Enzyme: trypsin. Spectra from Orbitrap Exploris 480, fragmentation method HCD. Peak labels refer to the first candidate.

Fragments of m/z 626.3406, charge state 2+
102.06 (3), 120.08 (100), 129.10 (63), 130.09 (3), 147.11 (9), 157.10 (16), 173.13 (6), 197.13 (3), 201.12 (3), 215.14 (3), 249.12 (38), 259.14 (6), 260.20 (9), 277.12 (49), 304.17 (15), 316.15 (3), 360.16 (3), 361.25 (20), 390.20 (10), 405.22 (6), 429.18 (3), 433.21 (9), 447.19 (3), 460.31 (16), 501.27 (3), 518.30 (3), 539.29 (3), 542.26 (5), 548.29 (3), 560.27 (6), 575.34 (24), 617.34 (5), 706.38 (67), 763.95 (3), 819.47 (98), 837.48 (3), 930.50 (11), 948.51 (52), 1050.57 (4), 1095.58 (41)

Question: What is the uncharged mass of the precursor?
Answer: Multiplying (m/z − 1.00728) by 2 gives a neutral mass of 1250.667 Da.

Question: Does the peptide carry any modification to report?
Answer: None.

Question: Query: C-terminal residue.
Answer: That is lysine (K).

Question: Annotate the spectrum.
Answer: imm F 120.08, y7 819.47, y6 706.38, a2 129.10, y8 948.51, int. FE 277.12, y9 1095.58, int. FE-CO 249.12, y5 575.34, y3 361.25, b2 157.10, y4 460.31, b3 304.17, y8-H2O 930.50, int. FEL 390.20, y2 260.20, y1 147.11, b4 433.21, a4 405.22, int. VT-CO 173.13, prec-H2O++ 617.34, int. LMD 360.16, y9-H2O++ 539.29, y1-NH3 130.09, int. MDVT 447.19, int. TL 215.14, imm E 102.06, int. DVT 316.15, y9++ 548.29, int. VT 201.12, int. TL-H2O 197.13

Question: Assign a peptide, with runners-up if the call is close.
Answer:
- GVFELMDVTLK (99%)